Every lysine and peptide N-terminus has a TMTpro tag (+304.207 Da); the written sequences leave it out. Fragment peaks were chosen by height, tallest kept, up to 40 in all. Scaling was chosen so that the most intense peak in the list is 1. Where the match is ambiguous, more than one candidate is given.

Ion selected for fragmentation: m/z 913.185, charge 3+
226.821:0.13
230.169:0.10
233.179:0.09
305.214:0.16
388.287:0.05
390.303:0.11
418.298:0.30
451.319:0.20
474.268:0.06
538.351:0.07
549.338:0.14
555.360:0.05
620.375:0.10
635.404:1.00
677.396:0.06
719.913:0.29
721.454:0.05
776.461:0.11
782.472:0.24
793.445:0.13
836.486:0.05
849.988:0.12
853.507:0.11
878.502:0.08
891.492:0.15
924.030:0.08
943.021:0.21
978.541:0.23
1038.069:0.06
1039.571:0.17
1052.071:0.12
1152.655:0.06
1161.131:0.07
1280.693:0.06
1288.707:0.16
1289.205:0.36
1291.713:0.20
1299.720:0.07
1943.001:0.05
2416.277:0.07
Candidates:
1) IMAGVDKDFLGEAFPSK, 0.99
Chemical formula: C107[13C]21H204N22[15N]6O34S | Calculated monoisotopic mass: 2736.5342 Da | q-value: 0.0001 | Precursor neutral mass: 2736.533 Da
Assignments:
m/z 451.32: y1
m/z 538.35: y2
m/z 635.40: y3
m/z 782.47: y4
m/z 853.51: y5
m/z 1039.57: y7
m/z 1152.66: y8
m/z 1299.72: y9
m/z 924.03: y11(2+)
m/z 418.30: b1
m/z 549.34: b2
m/z 620.38: b3
m/z 677.40: b4
m/z 776.46: b5
m/z 891.49: b6
m/z 719.91: b8(2+)
m/z 793.45: b9(2+)
m/z 849.99: b10(2+)
m/z 878.50: b11(2+)
m/z 943.02: b12(2+)
m/z 978.54: b13(2+)
m/z 1052.07: b14(2+)
m/z 836.49: y5-NH3
m/z 390.30: a1
m/z 305.21: cleaved tag

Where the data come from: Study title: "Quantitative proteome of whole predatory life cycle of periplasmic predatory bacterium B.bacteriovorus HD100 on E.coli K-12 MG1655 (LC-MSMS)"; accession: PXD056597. The specimen is from Bdellovibrio bacteriovorus HD100. Sample conditions: strain: HD100 and K-12 MG1655; material: cell pellet; genotype: wild type; medium: Ca/HEPES buffer. The digest was prepared with trypsin. The instrument used was Orbitrap Fusion Lumos.